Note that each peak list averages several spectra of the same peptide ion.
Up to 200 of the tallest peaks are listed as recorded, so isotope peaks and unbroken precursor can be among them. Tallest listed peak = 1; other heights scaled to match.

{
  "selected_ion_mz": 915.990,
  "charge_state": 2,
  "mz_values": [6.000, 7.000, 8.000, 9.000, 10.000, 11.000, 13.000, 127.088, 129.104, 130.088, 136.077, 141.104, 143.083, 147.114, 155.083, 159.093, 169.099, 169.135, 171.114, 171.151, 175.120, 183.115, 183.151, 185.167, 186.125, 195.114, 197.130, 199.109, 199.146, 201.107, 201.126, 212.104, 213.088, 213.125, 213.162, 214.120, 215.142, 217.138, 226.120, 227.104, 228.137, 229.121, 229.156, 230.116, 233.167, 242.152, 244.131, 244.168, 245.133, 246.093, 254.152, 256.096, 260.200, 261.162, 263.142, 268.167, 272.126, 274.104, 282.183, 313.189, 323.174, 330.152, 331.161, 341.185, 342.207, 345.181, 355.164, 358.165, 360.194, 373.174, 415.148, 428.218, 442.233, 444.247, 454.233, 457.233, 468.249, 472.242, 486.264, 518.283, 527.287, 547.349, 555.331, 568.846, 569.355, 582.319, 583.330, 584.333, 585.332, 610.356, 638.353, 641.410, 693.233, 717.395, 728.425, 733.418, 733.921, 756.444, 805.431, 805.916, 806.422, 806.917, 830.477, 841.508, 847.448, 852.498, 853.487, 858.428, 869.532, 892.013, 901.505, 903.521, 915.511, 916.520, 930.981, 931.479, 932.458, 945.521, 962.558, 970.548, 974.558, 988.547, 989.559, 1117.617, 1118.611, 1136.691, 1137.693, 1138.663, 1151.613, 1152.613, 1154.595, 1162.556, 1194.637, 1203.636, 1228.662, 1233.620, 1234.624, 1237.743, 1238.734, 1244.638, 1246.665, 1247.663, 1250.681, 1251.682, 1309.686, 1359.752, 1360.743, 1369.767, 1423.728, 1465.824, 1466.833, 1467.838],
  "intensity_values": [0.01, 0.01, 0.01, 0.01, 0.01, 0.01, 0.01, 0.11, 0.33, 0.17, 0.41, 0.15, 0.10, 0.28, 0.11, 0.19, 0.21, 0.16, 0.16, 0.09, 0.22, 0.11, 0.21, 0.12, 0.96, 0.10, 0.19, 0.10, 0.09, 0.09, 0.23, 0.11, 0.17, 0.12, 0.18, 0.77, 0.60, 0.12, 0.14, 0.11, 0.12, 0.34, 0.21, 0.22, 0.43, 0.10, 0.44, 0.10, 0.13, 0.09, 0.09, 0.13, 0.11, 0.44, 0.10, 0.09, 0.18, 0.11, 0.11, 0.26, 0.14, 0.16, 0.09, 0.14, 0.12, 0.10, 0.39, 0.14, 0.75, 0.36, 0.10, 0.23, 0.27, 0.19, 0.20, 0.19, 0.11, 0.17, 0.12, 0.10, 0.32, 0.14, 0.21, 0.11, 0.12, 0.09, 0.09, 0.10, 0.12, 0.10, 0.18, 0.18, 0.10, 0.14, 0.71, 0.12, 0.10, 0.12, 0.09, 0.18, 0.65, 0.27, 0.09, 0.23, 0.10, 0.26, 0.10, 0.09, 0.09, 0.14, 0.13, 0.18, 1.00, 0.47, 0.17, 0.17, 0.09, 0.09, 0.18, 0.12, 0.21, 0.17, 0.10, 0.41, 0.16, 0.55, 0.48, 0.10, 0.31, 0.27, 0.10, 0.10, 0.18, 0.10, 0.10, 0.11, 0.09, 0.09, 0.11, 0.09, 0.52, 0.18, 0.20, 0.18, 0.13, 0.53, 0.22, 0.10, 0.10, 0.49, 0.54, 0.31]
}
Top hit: VGDTVIEFD(me)LPLLEEK
Probability: 99%
Monoisotopic mass: 1829.9662 Da; Intensity explained: 22%; Cleavages seen: 10 of 15; Source protein: PTS system glucose-specific EIIA component (crr, P69783); Protein positions: 116-131
Labelled peaks:
mz,ion
728.425,y6
1359.752,y11
1246.665,y10
244.131,a3
1117.617,y9
355.164,b4-H2O
373.174,b4
129.104,a2
147.114,y1
841.508,y7
1360.743,y11 isotope
454.233,b5-H2O
444.247,a5
1247.663,y10 isotope
272.126,b3
130.088,y1-NH3
472.242,b5
1118.611,y9 isotope
245.133,a3 isotope
256.096,internal GDT-H2O
585.332,b6
342.207,internal VIE
970.548,y8
274.104,internal GDT
518.283,y4
345.181,a4
1228.662,y10-H2O
582.319,internal PLLEE

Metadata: The origin of the sample is Escherichia coli. The technique used to fragment the peptides was HCD.